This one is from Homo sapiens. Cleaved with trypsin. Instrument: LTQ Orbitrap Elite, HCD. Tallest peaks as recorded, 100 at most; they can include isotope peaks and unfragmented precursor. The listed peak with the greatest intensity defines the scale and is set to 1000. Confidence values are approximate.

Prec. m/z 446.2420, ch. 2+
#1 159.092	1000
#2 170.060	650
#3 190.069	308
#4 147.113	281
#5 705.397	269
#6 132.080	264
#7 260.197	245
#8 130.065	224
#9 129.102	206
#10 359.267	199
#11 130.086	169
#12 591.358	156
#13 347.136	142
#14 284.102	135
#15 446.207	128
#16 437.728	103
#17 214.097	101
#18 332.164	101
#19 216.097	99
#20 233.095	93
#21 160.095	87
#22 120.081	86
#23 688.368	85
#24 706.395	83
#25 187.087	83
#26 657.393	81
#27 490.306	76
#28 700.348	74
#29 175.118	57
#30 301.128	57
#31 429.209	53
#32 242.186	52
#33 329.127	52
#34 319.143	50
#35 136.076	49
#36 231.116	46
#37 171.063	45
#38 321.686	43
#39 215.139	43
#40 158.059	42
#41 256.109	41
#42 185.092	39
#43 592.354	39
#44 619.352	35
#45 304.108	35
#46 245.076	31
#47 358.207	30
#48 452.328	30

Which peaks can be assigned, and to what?
147.11  y1+ +K
260.20  y2+ +L
359.27  y3+ +V
490.31  y4+ +M
591.36  y5+ +T
705.40  y6+ +N
301.13  b2+ +WN
129.10  y1-H2O+
130.09  y1-NH3+
242.19  y2-H2O+
688.37  y6-NH3+
284.10  b2-NH3+
437.73  prec-NH3++
216.10  internal NT
231.12  internal MV
233.10  internal TM
329.13  internal NTM-H2O
332.16  internal TMV
347.14  internal NTM
446.21  internal NTMV
159.09  W immonium
160.10  W immonium isotope
706.40  y6+ isotope

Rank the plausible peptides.
WNTMVLK
Certainty: 0.99

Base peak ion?
The peak at m/z 159.092 comes from W immonium, that is, the immonium ion of tryptophan.

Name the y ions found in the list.
y1, y2, y3, y4, y5 and y6.

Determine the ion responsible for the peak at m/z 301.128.
m/z 301.128 is identified as b2+, representing the first 2 residues (WN), charge 1+.

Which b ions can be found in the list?
b2.